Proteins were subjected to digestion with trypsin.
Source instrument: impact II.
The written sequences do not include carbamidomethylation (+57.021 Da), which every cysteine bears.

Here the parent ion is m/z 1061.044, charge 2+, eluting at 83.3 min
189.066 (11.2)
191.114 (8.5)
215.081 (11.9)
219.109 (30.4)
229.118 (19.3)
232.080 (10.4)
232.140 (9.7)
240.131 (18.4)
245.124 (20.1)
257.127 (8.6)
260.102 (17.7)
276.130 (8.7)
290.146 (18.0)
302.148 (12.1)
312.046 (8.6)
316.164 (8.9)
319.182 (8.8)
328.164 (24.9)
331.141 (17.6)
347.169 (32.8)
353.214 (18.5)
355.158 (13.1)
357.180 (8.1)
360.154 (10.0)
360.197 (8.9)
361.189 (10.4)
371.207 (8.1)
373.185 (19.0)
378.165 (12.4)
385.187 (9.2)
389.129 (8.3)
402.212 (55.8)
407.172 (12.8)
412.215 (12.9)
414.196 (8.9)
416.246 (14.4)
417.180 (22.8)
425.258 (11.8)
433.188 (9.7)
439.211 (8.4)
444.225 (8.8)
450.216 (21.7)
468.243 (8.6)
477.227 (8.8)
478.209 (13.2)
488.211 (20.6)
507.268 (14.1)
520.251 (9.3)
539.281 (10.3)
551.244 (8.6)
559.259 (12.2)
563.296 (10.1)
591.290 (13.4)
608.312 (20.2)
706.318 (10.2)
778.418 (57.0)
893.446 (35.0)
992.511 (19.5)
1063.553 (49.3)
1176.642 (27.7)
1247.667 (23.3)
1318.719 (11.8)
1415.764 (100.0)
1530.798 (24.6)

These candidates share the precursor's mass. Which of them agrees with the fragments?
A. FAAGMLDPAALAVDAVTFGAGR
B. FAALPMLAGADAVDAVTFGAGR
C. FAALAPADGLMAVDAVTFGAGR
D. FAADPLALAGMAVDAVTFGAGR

Option A: FAAGMLDPAALAVDAVTFGAGR. Matched ions (b and y): 19 for A, 10 for B, 10 for C and 10 for D.

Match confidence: 99%
Peak labels:
m/z 232.140: y2
m/z 360.197: y4
m/z 507.268: y5
m/z 608.312: y6
m/z 778.418: y8
m/z 893.446: y9
m/z 992.511: y10
m/z 1063.553: y11
m/z 1176.642: y12
m/z 1247.667: y13
m/z 1318.719: y14
m/z 1415.764: y15
m/z 1530.798: y16
m/z 219.109: b2
m/z 290.146: b3
m/z 347.169: b4
m/z 478.209: b5
m/z 591.290: b6
m/z 706.318: b7
m/z 450.216: a5
m/z 563.296: a6
m/z 229.118: int LD
m/z 240.131: int PAA
m/z 331.141: int AAGM
m/z 353.214: int PAAL
m/z 355.158: int DPAA
m/z 360.154: int MLD
m/z 417.180: int GMLD